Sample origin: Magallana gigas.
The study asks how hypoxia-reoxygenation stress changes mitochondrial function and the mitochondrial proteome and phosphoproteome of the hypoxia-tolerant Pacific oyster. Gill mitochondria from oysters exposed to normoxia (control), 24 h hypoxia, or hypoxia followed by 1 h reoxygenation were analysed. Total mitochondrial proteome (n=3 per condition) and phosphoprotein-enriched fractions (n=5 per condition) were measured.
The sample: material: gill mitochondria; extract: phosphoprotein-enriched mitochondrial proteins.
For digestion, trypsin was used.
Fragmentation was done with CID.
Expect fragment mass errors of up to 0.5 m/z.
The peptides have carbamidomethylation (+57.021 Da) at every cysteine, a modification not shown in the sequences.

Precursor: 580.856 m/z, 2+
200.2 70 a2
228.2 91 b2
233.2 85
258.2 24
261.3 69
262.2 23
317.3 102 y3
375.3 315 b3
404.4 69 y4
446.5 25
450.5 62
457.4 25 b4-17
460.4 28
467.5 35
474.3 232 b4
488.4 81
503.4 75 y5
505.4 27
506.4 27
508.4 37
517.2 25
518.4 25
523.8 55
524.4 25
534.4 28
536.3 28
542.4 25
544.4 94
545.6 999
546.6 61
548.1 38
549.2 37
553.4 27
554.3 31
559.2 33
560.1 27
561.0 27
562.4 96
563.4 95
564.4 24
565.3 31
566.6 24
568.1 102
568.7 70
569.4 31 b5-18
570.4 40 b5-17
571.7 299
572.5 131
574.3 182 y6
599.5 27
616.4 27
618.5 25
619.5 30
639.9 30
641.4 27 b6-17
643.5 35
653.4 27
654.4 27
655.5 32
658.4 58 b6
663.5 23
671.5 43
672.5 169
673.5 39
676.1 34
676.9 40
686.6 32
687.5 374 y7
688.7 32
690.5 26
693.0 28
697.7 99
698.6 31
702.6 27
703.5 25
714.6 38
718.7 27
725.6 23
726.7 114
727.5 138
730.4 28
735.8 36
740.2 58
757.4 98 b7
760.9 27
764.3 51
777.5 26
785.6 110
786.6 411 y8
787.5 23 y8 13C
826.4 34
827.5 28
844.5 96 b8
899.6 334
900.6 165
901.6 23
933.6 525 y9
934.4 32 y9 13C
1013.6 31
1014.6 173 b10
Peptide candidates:
- NLFVIAVSGIK	99%
PTMs: none
Monoisotopic mass: 1159.6965 Da
Explained intensity: 37%
Backbone bonds with an ion: 8 of 10
Precursor neutral mass: 1159.697 Da